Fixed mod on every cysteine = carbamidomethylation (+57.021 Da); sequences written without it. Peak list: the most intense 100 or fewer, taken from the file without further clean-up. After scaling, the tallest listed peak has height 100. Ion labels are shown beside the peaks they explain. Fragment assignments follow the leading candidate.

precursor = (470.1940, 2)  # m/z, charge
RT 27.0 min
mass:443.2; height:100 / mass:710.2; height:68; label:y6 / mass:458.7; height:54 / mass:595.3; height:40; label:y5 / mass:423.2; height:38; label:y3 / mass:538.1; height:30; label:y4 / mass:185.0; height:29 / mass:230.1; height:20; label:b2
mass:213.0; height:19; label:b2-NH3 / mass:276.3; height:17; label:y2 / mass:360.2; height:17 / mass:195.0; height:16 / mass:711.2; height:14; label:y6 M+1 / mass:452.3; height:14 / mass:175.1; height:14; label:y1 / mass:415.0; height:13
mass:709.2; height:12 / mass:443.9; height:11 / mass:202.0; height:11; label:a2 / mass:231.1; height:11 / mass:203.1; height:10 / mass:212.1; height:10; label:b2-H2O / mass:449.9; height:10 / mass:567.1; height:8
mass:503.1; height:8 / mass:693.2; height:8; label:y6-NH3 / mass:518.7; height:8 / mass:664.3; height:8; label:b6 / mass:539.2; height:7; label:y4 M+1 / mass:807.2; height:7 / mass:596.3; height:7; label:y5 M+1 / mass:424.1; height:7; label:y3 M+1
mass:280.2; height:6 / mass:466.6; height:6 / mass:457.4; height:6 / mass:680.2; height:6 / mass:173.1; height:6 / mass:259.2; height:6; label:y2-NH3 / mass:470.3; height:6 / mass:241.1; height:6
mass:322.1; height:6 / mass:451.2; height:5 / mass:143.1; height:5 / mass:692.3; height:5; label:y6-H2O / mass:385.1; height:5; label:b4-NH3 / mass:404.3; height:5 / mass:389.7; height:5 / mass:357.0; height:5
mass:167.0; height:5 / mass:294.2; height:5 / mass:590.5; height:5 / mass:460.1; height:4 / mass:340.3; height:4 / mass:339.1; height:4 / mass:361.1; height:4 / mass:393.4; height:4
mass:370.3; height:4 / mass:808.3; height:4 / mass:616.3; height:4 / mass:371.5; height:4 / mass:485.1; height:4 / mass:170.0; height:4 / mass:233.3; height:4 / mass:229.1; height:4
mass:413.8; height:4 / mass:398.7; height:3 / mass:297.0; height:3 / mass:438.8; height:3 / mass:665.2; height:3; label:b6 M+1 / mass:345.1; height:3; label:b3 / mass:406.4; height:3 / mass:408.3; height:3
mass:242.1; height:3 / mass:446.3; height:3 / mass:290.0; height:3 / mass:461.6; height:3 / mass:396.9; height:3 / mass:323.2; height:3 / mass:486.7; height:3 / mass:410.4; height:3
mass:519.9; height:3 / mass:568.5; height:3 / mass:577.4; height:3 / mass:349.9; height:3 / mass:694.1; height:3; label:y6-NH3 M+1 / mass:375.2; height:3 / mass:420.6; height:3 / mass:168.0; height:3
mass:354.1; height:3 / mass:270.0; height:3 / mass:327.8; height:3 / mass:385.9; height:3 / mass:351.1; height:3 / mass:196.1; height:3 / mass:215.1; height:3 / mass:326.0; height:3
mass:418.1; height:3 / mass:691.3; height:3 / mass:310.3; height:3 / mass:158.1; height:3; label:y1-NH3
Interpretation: DNDGDFTR, 99%
Modifications: none | Calculated monoisotopic mass: 938.3730 Da | Mass error: +0.5 ppm | Matched intensity: 38% | Bonds covered: 6 of 7 | From protein: Copper amine oxidase domain protein (HMPREF0389_01225, D6GSY8) | Residues: 160-167

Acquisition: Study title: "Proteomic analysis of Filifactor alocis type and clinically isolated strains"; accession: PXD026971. The sample comes from Filifactor alocis. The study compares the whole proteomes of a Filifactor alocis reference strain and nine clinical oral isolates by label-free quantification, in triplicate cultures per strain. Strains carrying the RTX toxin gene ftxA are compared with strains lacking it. Conditions of this sample: material: cells; medium: fastidious anaerobe agar; time: 3 days; extract: tryptic digest (PreOmics iST). Enzymatic digestion was performed using trypsin. Mass spectrometer: Orbitrap Fusion. Fragmentation method: HCD. Fragment m/z values are accurate only to about 0.5.